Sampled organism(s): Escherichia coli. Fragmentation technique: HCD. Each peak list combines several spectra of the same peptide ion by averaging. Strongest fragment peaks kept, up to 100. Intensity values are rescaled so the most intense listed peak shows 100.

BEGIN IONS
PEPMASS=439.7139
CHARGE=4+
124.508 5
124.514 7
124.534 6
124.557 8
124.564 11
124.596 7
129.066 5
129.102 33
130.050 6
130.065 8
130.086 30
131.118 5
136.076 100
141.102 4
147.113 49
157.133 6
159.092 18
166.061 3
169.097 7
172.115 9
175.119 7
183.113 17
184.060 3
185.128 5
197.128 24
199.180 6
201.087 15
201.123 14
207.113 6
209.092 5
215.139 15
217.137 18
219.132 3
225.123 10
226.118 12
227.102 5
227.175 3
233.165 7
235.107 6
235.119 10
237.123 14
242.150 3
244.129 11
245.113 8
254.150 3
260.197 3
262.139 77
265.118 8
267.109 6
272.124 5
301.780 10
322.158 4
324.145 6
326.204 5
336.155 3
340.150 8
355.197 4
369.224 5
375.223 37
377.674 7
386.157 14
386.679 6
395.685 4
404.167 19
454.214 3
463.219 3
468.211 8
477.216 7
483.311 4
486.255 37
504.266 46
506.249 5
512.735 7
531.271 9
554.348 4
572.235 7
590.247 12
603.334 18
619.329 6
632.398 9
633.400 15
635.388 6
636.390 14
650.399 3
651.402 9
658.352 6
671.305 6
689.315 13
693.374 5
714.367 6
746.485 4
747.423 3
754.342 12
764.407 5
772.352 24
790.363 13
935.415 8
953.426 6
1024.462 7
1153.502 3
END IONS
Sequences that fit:
1) EHHWVTYAEVEIDK | very strong
Modified residues: none; Chemical formula: C80H114N20O25; Matched intensity: 64%; Backbone bonds with an ion: 12 of 13; Protein: Dihydroneopterin triphosphate 2'-epimerase (folX, P0AC19); Organism: Escherichia coli; Order not shown by the fragments: E1-H2
Annotated peaks: 129.10 = y1-18, 130.09 = y1-17, 136.08 = imm. Y, 147.11 = y1, 159.09 = imm. W, 183.11 = internal-VT-18, 201.09 = internal-AE, 201.12 = internal-VT, 207.11 = internal-YA-28, 235.11 = internal-YA, 237.12 = internal-TY-28, 244.13 = y2-18, 245.11 = y2-17, 262.14 = y2, 265.12 = internal-TY, 267.11 = b2, 324.15 = internal-HW, 336.16 = b5-18^2, 375.22 = y3, 386.16 = b3-18, 386.68 = b6-18^2, 395.69 = b6^2, 404.17 = b3, 463.22 = internal-YAEV, 468.21 = b7-18^2, 477.22 = b7^2, 486.26 = y4-18, 504.27 = y4, 512.74 = b8^2, 572.24 = b4-18, 590.25 = b4, 603.33 = y5, 671.31 = b5-18, 689.32 = b5, 714.37 = y6-18, 772.35 = b6-18, 790.36 = b6, 935.42 = b7-18, 953.43 = b7, 1024.46 = b8, 1153.50 = b9